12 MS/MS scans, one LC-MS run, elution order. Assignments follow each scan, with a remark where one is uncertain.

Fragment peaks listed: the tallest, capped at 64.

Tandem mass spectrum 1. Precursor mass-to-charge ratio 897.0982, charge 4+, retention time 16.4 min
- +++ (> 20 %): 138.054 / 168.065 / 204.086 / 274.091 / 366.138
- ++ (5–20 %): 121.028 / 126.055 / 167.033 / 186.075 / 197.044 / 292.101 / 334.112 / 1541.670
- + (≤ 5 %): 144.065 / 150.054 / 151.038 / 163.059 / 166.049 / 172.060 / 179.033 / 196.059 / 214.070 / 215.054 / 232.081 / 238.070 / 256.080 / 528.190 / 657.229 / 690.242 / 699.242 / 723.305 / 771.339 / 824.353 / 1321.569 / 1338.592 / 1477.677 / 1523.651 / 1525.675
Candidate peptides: no peptide assigned

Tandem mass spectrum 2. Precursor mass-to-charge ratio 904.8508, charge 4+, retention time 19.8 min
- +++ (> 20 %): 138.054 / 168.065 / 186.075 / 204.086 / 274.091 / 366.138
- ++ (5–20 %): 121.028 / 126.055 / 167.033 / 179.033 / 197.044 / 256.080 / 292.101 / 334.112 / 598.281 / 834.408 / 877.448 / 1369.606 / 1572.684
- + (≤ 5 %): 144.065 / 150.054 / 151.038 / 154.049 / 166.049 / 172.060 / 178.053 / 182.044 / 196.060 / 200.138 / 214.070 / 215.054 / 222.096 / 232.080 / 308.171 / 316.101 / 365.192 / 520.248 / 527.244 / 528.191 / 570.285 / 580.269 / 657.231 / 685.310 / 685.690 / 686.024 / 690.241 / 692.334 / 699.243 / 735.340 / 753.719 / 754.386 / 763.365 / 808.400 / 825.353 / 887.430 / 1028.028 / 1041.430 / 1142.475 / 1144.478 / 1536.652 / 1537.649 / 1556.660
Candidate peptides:
- NITSESTC[Carbamidomethyl]C[Carbamidomethyl]VAK with an N-glycan of about 2246 Da, composition not settled, taking the precursor as the M+1 isotope peak (90%)
Fragment ions: 138.054 HexNAc fragment oxonium, 144.065 HexNAc fragment oxonium, 168.065 HexNAc-2H2O oxonium, 186.075 HexNAc-H2O oxonium, 200.138 a2, 204.086 HexNAc oxonium, 274.091 NeuAc-H2O oxonium, 292.101 NeuAc oxonium, 366.138 HexHexNAc oxonium, 527.244 b5-H2O, 528.191 Hex2HexNAc oxonium, 657.231 HexHexNAcNeuAc oxonium, 685.310 Y0++, 825.353 y7, 1041.430 y9, 1142.475 y10, 1369.606 Y0, 1572.684 Y1

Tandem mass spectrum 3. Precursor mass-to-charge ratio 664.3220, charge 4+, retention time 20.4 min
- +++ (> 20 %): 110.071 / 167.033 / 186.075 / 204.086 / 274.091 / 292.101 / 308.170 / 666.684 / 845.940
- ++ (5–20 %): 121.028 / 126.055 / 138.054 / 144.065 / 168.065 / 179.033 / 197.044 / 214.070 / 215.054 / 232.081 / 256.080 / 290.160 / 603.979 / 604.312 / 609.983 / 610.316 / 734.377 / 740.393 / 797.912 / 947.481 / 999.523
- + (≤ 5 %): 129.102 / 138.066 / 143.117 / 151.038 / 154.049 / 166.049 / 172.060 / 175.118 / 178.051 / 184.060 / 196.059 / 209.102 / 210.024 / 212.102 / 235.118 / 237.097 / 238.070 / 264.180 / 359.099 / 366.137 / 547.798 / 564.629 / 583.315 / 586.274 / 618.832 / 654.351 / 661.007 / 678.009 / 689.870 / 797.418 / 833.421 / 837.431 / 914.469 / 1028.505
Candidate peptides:
- VAHPNT[Glycan:O-HexNAc1Hex1NeuAc1]AAAAGPVVRPC[Carbamidomethyl]PGR (90%)
Fragment ions: 110.071 imm H, 138.054 HexNAc fragment oxonium, 143.117 a2, 144.065 HexNAc fragment oxonium, 168.065 HexNAc-2H2O oxonium, 175.118 y1, 186.075 HexNAc-H2O oxonium, 204.086 HexNAc oxonium, 209.102 internal-AH, 212.102 internal-PN, 235.118 internal-HP, 274.091 NeuAc-H2O oxonium, 290.160 b3-H2O, 292.101 NeuAc oxonium, 308.170 b3, 366.137 HexHexNAc oxonium, 547.798 y10++, 583.315 y11++, 586.274 y5, 609.983 y18+++, 610.316 y12-NH3++, 618.832 y12++, 654.351 y13++, 666.684 Y0+++, 689.870 y14++, 734.377 Y1+++, 740.393 y15++, 797.418 y16++, 797.912 y16++ iso1, 833.421 b9, 837.431 y17-NH3++, 845.940 y17++, 914.469 y18++, 999.523 Y0++

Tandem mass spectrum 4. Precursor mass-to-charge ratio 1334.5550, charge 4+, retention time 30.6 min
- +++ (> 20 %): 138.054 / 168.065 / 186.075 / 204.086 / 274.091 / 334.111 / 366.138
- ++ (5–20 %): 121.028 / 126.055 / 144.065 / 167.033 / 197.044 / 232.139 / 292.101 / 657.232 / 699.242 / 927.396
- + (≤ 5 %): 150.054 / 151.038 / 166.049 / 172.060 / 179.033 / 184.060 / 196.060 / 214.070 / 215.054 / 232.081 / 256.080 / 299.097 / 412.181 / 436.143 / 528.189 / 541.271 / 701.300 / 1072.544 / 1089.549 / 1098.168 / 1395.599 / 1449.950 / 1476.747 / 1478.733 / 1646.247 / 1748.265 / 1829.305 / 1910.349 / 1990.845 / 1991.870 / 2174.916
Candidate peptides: unidentified

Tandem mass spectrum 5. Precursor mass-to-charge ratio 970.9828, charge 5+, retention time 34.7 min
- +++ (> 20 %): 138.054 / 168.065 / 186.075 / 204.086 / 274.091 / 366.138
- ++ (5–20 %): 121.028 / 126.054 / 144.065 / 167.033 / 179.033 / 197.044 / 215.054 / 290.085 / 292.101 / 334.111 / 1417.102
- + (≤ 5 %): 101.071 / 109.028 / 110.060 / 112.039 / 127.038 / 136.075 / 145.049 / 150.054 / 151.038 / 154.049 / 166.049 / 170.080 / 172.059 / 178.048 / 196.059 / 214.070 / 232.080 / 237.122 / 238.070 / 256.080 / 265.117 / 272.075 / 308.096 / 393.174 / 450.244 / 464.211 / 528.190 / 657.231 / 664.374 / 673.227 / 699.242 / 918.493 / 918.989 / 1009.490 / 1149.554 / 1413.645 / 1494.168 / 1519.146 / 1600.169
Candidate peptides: no confident match

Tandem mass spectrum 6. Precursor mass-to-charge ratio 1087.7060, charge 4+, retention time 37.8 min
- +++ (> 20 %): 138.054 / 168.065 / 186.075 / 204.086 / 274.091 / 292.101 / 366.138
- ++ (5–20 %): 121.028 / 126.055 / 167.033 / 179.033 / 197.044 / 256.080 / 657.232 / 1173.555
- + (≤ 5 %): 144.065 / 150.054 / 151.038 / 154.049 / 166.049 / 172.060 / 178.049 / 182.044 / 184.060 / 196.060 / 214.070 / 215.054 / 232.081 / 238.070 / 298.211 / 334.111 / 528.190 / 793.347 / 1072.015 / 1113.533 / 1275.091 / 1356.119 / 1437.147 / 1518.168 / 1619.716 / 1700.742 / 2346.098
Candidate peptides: not identified

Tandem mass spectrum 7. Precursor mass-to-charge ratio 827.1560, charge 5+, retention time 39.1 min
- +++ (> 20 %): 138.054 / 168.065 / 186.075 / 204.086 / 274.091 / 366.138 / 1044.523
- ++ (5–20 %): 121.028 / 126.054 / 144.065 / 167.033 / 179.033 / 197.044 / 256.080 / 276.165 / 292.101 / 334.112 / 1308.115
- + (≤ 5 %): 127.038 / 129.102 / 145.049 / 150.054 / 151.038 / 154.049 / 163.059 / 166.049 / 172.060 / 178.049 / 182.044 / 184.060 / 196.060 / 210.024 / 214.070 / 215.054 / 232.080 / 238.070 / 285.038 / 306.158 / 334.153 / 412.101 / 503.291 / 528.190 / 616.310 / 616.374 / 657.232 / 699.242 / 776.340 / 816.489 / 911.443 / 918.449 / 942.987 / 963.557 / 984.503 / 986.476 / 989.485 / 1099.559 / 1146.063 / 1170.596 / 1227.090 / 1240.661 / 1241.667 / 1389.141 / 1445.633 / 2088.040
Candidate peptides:
- KVC[Carbamidomethyl]LDC[Carbamidomethyl]PLLAPLN[Glycan:HexNAc5Hex4NeuAc2]DTR selected as M+1 (90%)
Fragment ions: 138.054 HexNAc fragment oxonium, 144.065 HexNAc fragment oxonium, 168.065 HexNAc-2H2O oxonium, 186.075 HexNAc-H2O oxonium, 204.086 HexNAc oxonium, 274.091 NeuAc-H2O oxonium, 276.165 y2, 292.101 NeuAc oxonium, 366.138 HexHexNAc oxonium, 528.190 Hex2HexNAc oxonium, 616.310 b5, 657.232 HexHexNAcNeuAc oxonium, 776.340 b6, 942.987 Y0++, 986.476 b8, 1044.523 Y1++, 1099.559 b9, 1146.063 Y2++, 1170.596 b10, 1227.090 Y3++, 1308.115 Y4++, 1389.141 Y5++, 2088.040 Y1

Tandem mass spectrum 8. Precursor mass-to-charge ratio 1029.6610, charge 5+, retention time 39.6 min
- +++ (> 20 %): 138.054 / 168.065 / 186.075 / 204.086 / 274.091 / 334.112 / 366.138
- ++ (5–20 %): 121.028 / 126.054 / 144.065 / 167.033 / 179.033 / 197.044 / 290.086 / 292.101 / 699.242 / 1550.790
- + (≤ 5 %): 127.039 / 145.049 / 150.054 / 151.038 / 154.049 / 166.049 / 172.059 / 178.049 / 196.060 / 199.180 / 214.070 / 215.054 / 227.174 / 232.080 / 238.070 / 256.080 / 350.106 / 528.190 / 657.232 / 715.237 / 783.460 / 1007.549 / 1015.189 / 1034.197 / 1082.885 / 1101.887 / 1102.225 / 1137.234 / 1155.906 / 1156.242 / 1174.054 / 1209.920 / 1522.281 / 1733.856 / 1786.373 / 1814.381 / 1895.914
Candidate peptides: no reliable match

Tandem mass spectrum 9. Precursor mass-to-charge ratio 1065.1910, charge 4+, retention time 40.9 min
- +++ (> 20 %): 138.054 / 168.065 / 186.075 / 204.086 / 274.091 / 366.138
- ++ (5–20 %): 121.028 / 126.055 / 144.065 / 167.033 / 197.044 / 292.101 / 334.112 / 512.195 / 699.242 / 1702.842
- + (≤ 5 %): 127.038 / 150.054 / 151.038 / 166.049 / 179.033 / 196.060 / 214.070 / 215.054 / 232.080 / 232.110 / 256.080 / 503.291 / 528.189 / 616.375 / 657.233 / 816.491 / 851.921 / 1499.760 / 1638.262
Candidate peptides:
- C[Carbamidomethyl]VYN[Glycan:HexNAc6Hex5Fuc1NeuAc2]FSILTVQR selected as M+1 (90%)
Fragment ions: 138.054 HexNAc fragment oxonium, 144.065 HexNAc fragment oxonium, 168.065 HexNAc-2H2O oxonium, 186.075 HexNAc-H2O oxonium, 204.086 HexNAc oxonium, 232.110 a2, 274.091 NeuAc-H2O oxonium, 292.101 NeuAc oxonium, 366.138 HexHexNAc oxonium, 503.291 y4, 512.195 HexHexNAcFuc oxonium, 528.189 Hex2HexNAc oxonium, 616.375 y5, 657.233 HexHexNAcNeuAc oxonium, 816.491 y7, 851.921 Y1++, 1499.760 Y0, 1702.842 Y1

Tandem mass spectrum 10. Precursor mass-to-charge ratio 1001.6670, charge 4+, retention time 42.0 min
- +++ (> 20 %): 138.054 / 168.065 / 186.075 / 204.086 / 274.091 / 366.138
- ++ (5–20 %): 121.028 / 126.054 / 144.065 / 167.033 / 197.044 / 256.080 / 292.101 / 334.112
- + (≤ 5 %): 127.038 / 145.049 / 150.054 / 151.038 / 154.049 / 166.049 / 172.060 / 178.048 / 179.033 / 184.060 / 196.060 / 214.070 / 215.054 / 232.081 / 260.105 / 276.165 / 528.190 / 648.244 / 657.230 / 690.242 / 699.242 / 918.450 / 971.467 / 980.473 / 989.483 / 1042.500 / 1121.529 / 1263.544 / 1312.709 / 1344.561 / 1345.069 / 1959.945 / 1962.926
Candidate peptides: none found

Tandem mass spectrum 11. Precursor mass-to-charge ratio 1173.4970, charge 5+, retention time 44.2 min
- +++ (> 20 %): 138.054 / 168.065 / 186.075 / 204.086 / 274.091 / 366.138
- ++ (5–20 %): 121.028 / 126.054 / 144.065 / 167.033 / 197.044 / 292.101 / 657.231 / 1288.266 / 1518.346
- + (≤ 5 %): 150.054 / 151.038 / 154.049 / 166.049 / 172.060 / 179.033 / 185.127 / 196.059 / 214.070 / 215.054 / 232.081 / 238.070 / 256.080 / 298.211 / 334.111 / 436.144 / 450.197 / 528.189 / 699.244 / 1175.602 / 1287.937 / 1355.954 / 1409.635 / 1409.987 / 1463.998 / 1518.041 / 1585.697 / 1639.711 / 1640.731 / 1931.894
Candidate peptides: unassigned

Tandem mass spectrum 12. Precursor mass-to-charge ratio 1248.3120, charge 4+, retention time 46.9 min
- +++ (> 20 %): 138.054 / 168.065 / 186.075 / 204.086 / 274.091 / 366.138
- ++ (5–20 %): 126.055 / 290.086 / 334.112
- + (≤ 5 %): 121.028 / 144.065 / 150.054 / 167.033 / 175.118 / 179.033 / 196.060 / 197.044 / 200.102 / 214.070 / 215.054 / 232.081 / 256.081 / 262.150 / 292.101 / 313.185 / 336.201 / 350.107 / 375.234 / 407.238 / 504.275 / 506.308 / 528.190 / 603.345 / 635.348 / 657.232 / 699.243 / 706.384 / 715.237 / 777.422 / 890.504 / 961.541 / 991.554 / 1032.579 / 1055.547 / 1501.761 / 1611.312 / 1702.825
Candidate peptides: none found

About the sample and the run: Taxon: Equus caballus. The study compares the protein composition and the site-specific N-glycosylation of four commercial pregnant mare serum gonadotropin (equine chorionic gonadotropin) products by proteomics. Each product is one run, analysed for protein identification and glycopeptides. Experimental condition: material: pregnant mare serum gonadotropin product; product: company A. Peptides were produced with trypsin as the protease. Which instrument? Q Exactive.